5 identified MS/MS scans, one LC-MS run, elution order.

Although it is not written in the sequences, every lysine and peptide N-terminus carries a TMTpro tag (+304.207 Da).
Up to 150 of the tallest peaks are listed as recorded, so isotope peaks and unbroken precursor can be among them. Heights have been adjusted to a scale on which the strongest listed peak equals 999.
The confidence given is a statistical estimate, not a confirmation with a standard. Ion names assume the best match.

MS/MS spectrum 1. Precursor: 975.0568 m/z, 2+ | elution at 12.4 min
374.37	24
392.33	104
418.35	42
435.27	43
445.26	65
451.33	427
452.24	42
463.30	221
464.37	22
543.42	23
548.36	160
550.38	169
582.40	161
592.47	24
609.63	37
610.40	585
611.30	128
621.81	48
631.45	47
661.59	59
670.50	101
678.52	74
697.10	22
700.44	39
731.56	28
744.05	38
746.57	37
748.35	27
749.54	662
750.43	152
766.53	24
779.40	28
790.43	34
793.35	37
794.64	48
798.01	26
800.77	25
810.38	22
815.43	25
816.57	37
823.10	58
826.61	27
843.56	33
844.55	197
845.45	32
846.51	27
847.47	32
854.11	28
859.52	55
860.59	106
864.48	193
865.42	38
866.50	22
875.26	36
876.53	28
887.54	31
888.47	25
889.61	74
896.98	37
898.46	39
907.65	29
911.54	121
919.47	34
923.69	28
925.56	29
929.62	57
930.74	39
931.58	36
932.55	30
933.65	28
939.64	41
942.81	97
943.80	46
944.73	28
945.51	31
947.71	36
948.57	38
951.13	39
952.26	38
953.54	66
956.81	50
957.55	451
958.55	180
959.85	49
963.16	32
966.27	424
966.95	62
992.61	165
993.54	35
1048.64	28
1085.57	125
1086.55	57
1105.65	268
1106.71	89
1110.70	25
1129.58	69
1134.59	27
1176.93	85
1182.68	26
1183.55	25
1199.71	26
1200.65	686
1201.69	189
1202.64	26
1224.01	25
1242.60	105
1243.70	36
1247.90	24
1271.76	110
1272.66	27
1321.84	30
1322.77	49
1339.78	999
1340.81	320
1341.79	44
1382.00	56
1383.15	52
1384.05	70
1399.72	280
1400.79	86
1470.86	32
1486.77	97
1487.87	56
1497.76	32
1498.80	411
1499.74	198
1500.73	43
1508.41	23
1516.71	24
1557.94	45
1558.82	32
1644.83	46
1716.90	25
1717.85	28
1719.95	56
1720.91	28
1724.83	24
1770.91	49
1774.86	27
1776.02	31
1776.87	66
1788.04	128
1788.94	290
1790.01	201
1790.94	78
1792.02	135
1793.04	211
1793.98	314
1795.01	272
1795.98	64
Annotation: b1 392.33; a2 435.27; b2-H2O 445.26; y1 451.33; y1 iso1 452.24; b2 463.30; b2 iso1 464.37; y2 550.38; a3 582.40; b3 610.40; b3 iso1 611.30; y9 2+ 670.50; y3 678.52; y4 749.54; y4 iso1 750.43; a5 816.57; b5 844.55; b5 iso1 845.45; y5-NH3 847.47; y5 864.48; y5 iso1 865.42; b6-H2O 939.64; b6 957.55; b6 iso1 958.55; precursor-H2O 2+ 966.27; y6 992.61; y6 iso1 993.54; b7 1085.57; b7 iso1 1086.55; y7 1105.65; y7 iso1 1106.71; b8-H2O 1182.68; b8 1200.65; b8 iso1 1201.69; y8 1242.60; b9 1271.76; b9 iso1 1272.66; y9-H2O 1321.84; y9-NH3 1322.77; y9 1339.78; y9 iso1 1340.81; b10 1399.72; b10 iso1 1400.79; a11 1470.86; y10 1486.77; y10 iso1 1487.87; b11 1498.80; b11 iso1 1499.74; y11 1557.94; y11 iso1 1558.82
Possible identities:
#1 SAFPHLQDAQVK 99%
PTMs: only the fixed ones | Cleavages seen: 11 of 11

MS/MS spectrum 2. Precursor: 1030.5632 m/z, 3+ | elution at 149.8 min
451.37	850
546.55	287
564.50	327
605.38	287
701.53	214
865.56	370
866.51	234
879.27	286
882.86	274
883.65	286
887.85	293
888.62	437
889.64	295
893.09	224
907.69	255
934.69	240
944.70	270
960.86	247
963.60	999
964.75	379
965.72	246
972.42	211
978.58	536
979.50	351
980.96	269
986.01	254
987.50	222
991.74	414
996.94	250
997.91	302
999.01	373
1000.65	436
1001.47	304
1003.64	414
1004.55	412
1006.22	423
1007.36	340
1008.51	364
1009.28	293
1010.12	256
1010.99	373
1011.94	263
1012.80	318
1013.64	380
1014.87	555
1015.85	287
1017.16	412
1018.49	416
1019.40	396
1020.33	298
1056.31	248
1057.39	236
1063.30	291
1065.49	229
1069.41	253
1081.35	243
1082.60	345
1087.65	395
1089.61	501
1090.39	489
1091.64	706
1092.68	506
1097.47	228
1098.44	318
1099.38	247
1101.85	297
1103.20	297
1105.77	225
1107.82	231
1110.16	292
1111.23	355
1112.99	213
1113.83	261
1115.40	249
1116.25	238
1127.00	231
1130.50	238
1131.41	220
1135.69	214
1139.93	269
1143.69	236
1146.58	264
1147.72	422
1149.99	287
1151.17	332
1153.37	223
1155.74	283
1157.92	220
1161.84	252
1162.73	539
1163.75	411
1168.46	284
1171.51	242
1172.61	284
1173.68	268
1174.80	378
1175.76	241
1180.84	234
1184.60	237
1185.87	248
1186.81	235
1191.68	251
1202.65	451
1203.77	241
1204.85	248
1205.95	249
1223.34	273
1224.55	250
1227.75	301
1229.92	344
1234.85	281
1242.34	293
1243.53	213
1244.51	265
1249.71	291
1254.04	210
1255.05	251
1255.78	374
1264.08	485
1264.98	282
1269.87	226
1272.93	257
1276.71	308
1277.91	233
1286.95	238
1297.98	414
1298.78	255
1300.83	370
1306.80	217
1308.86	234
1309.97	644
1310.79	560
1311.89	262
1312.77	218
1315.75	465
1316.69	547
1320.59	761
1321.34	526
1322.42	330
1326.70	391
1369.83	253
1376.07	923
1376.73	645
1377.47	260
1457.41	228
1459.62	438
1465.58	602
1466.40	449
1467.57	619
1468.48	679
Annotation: y1 451.37; y2 564.50; b3 605.38; y3 701.53; b5 865.56; b5 iso1 866.51; y12 2+ or b14-H2O 2+ 879.27; y13 2+ 907.69; b15 2+ or y5 944.70; b6 978.58; b6 iso1 979.50; b7 1091.64; b7 iso1 1092.68; b8 1162.73; b8 iso1 1163.75; y7 1202.65; y7 iso1 1203.77; b9 1276.71; y8 1315.75
Possible identities:
#1 NSVMELIANGTLNILEEENHIK 99%
PTMs: only the fixed ones | Cleavages seen: 11 of 21

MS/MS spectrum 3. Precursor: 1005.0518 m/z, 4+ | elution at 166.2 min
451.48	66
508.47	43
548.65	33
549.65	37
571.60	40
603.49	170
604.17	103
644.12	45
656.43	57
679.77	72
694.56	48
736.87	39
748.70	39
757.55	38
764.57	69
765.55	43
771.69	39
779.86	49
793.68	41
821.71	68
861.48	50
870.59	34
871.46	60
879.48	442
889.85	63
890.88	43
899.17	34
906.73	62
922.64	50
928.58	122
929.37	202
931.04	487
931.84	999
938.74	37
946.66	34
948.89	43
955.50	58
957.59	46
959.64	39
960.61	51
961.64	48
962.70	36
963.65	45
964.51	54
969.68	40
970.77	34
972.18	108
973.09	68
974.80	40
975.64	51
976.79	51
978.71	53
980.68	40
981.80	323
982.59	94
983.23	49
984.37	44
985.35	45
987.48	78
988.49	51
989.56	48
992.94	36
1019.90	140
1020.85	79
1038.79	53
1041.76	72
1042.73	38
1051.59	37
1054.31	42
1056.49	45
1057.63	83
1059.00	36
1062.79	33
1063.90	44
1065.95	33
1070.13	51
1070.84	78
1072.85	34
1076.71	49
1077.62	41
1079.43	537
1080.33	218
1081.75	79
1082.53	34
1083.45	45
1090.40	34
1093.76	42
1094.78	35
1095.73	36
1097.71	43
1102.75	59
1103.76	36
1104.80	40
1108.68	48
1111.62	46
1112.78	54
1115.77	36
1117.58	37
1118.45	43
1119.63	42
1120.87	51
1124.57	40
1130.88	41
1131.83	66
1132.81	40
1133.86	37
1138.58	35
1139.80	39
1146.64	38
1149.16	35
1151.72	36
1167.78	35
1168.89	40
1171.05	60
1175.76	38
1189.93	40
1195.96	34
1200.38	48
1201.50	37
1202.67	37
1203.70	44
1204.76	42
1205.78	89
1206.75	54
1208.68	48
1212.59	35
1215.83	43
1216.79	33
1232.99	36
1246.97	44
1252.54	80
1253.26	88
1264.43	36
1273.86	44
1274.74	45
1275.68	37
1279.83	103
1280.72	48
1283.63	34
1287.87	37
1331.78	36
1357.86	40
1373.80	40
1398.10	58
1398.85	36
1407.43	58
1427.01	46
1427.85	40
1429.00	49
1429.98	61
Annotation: y9 2+ 603.49; b15 2+ 879.48; b16 2+ 928.58; y15 2+ 931.04; b17 2+ 972.18; y16 2+ 981.80; b18-H2O 2+ 1019.90; b19 2+ 1079.43; y8 1108.68; y9 1205.78; y9 iso1 1206.75
Possible identities:
#1 LGLAEQSVLAALSQAVSLTPPGQEFPPAM(+15.99)VDAGK 90%
PTMs: oxidation on M29 | Cleavages seen: 7 of 33

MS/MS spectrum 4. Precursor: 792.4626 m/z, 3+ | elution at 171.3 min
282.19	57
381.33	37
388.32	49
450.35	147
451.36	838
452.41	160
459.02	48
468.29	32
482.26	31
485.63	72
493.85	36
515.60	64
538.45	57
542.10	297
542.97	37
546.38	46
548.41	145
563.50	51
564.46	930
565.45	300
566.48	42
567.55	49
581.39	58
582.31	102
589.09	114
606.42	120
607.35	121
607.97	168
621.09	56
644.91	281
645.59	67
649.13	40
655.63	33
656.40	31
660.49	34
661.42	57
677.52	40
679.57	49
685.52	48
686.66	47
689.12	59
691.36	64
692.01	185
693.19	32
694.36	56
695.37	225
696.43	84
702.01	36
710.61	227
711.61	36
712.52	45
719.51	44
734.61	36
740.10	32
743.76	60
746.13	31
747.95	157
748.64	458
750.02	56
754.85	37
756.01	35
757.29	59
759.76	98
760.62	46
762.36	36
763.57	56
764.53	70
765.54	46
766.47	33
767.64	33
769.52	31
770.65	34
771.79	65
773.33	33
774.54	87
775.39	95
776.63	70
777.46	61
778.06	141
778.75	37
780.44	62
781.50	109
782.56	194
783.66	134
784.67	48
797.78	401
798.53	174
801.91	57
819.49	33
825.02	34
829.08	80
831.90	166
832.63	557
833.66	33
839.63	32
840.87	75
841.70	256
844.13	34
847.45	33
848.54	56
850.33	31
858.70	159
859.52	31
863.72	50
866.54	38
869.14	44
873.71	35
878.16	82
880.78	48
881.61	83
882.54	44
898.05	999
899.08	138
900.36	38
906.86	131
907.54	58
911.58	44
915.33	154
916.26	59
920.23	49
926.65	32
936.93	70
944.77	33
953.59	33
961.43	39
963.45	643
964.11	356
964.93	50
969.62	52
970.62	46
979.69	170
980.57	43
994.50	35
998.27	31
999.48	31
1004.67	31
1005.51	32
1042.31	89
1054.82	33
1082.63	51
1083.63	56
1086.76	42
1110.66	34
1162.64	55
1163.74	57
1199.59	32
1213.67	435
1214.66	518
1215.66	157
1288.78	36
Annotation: y1 451.36; y1 iso1 452.41; b6 2+ 542.10; y2 564.46; y8 2+ 582.31; b7 2+ 607.35; b10 2+ 747.95; y4-H2O 764.53; y4 782.56; b11 2+ 797.78; y12 2+ 841.70; y5 881.61; y5 iso1 882.54; b13 2+ 906.86; b14 2+ 963.45; b5 969.62; y14 2+ 979.69; b6 1082.63; b7 1213.67
Possible identities:
#1 IFEFQLMPALVSMLK 99%
PTMs: only the fixed ones | Cleavages seen: 9 of 14

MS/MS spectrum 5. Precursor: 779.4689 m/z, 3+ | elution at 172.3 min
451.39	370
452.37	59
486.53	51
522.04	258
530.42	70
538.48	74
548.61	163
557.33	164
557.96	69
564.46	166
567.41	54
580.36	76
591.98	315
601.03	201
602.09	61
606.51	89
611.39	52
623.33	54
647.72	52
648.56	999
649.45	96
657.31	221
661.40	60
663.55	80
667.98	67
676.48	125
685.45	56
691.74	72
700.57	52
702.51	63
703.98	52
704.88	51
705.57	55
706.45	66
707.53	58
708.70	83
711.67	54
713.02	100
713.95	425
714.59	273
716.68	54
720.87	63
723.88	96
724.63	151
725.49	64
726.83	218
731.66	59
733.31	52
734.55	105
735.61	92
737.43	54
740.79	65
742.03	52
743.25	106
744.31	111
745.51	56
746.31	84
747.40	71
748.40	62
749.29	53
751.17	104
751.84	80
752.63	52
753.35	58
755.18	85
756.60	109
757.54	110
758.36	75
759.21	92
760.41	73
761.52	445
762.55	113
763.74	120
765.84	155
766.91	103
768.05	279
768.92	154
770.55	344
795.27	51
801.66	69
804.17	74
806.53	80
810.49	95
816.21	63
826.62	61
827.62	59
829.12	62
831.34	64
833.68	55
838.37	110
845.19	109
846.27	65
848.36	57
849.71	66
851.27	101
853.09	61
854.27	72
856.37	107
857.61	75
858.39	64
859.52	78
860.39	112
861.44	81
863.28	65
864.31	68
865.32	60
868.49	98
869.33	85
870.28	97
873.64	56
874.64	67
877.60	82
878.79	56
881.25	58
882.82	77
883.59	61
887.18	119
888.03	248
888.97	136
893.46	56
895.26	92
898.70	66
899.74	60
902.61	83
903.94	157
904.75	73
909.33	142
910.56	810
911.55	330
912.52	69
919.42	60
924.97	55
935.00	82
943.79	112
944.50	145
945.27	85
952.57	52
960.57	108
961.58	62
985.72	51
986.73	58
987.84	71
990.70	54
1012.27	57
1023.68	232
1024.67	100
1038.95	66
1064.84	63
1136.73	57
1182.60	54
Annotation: y4 530.42; b9 2+ 657.31; b10 2+ 713.95; y6 714.59; b3 744.31; b3 iso1 745.51; b13 2+ 868.49; b14 2+ 903.94; y8 910.56; y8 iso1 911.55; y17 2+ 935.00; b15 2+ 960.57; y9 1023.68; y9 iso1 1024.67; y10 1136.73
Possible identities:
#1 YYLLNAASLLPVLALELR 90%
PTMs: only the fixed ones | Cleavages seen: 9 of 17

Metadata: Sample from Homo sapiens. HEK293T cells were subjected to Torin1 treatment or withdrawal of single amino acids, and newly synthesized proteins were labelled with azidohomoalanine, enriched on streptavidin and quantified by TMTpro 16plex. The sample: strain: HEK293T; material: cultured cells; extract: AHA-labelled newly synthesized proteins, streptavidin enrichment. The digestion used trypsin. Run on Orbitrap Fusion Lumos, fragmented with CID. Low-resolution MS/MS; allow 0.5 m/z on fragment masses.